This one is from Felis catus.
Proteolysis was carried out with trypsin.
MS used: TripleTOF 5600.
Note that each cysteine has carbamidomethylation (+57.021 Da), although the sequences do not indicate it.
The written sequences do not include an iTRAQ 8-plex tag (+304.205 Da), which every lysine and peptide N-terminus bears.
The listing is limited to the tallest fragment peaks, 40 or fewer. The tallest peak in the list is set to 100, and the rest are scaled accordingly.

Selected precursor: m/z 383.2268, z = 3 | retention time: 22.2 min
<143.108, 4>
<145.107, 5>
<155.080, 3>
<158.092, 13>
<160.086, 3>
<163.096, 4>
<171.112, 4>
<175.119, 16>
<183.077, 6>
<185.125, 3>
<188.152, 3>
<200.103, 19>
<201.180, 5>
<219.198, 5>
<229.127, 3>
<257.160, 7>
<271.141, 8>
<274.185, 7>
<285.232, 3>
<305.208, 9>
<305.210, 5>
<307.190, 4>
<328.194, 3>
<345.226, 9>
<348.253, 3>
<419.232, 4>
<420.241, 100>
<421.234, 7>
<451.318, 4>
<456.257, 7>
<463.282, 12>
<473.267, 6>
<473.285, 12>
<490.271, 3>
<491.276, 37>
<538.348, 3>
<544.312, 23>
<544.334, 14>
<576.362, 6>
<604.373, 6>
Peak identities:
y(1)-NH3: 158.09
AV internal: 171.11
y(1): 175.12
AQ internal: 200.10
y(2)-NH3: 257.16
AQA internal: 271.14
y(2): 274.19
y(3)-NH3: 328.19
y(3): 345.23
b(1): 420.24
y(4)-NH3: 456.26
a(2): 463.28
b(2)-H2O: 473.27
y(4): 473.29
b(2): 491.28
y(5): 544.31
a(3): 576.36
Putative IDs:
1. DAIAQAVR	0.99
Mods: only the fixed ones
Formula: C42[13C]7H86N15[15N]O15
Monoisotopic mass: 1146.6664 Da
Share of listed intensity explained: 73%
Bonds covered: 7 of 7
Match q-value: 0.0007
From protein: Transketolase (TKT, A0ABI7YVR3)
Order not shown by the fragments: none